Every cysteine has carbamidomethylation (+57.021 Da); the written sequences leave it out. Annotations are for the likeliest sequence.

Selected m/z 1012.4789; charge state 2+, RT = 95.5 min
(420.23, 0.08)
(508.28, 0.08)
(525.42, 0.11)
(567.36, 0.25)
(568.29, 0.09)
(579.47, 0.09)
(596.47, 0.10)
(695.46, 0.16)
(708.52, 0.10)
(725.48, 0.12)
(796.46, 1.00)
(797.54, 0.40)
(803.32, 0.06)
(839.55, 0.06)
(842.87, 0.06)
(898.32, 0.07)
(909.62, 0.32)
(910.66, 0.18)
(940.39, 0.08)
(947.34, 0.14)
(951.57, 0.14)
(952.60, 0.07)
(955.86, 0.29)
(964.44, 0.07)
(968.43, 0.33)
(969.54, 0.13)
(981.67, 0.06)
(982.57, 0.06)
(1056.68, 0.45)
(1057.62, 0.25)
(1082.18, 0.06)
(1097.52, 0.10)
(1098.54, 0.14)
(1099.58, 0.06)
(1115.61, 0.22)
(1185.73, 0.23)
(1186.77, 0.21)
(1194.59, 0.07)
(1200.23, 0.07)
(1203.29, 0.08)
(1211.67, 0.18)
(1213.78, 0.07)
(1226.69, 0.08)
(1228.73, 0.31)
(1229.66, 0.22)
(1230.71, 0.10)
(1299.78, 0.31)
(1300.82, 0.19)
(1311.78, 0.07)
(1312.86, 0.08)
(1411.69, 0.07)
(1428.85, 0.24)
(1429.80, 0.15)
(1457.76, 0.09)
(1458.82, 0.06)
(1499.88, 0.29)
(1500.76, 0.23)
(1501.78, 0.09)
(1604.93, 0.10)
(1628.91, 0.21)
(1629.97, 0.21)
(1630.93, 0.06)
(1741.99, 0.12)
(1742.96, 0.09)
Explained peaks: 420.23 -> y4 | 567.36 -> y5 +F | 695.46 -> y6 +Q | 796.46 -> y7 +T | 909.62 -> y8 +I | 1056.68 -> y9 +F | 1185.73 -> y10 +E | 1299.78 -> y11 +N | 1428.85 -> y12 +E | 1499.88 -> y13 +A | 1628.91 -> y14 +E | 1741.99 -> y15 +L | 955.86 -> y17++ +PA | 525.42 -> b5 | 596.47 -> b6 +A | 725.48 -> b7 +E | 839.55 -> b8 +N | 968.43 -> b9 +E | 1115.61 -> b10 +F | 1228.73 -> b11 +I | 1457.76 -> b13 +TQ | 1604.93 -> b14 +F | 1411.69 -> y12-NH3 | 508.28 -> b5-NH3 | 579.47 -> b6-NH3 | 708.52 -> b7-NH3 | 951.57 -> b9-NH3 | 1098.54 -> b10-NH3 | 1211.67 -> b11-NH3 | 1311.78 -> b12-H2O | 1312.86 -> b12-NH3 | 568.29 -> y5 iso1 | 797.54 -> y7 iso1 | 910.66 -> y8 iso1 | 952.60 -> b9-NH3 iso1 | 969.54 -> b9 iso1 | 1057.62 -> y9 iso1 | 1099.58 -> b10-NH3 iso1 | 1186.77 -> y10 iso1 | 1229.66 -> b11 iso1 | 1300.82 -> y11 iso1 | 1429.80 -> y12 iso1 | 1458.82 -> b13 iso1 | 1500.76 -> y13 iso1 | 1629.97 -> y14 iso1 | 1742.96 -> y15 iso1
Suggested sequence: NPALEAENEFITQFDASK
Match confidence: 90%
Modified residues: none
Chemical formula: C89H134N22O32
Calculated monoisotopic mass: 2022.9535 Da
Precursor error: -5.0 ppm
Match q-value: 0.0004
Taxon: Mesomycoplasma hyopneumoniae
Neutral mass: 2022.943 Da
Order not shown by the fragments: P2-A3, D15-K18

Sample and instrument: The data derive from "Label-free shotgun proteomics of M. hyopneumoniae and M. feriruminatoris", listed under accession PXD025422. The study's record names Mesomycoplasma hyopneumoniae 232 and Mycoplasma feriruminatoris. The sample: strain: 232; material: cells; medium: Hayflick medium without glucose with 0.5% sodium pyruvate; time: 48 h growth. Digestion of the proteins employed trypsin. Instrument used: LTQ Orbitrap Velos. Fragmentation used: CID. Fragment tolerance: 0.5 m/z.